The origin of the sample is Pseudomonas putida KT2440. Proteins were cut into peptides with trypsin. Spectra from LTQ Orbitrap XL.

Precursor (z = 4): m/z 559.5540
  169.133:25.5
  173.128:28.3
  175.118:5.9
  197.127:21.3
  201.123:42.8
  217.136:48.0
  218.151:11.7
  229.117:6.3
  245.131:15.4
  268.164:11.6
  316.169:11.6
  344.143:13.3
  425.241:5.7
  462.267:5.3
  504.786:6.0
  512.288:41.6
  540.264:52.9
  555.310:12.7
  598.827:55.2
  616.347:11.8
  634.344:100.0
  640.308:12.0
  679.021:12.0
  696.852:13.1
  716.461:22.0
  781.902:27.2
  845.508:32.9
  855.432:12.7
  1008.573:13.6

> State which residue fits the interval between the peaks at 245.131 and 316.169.
Measured gap 71.038 versus residue mass 71.037: a match to alanine (A).

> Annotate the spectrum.
218.151 [y2] | 716.461 [y7] | 845.508 [y8] | 1008.573 [y9] | 504.786 [y9^2] | 555.310 [y10^2] | 598.827 [y11^2] | 634.344 [y12^2] | 245.131 [b2] | 316.169 [b3] | 512.288 [b5] | 855.432 [b8] | 201.123 [y2-NH3] | 217.136 [a2] | 169.133 [internal-PV-CO] | 197.127 [internal-PV] | 229.117 [internal-LD] | 268.164 [internal-APV] | 344.143 [internal-LDD] | 425.241 [internal-PVLD] | 540.264 [internal-PVLDD]

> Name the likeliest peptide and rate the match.
MIAPVLDDIASTYEGKLTVAK
Match probability: 99%

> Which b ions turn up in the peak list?
b2, b3, b5 and b8.

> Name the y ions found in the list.
y2, y7, y8, y9, y10, y11 and y12.

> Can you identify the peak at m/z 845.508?
That peak, m/z 845.508, is y8: the last 8 residues (EGKLTVAK), charge 1+.

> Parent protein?
Thioredoxin (trxA, Q88CG6), residues 39 to 59.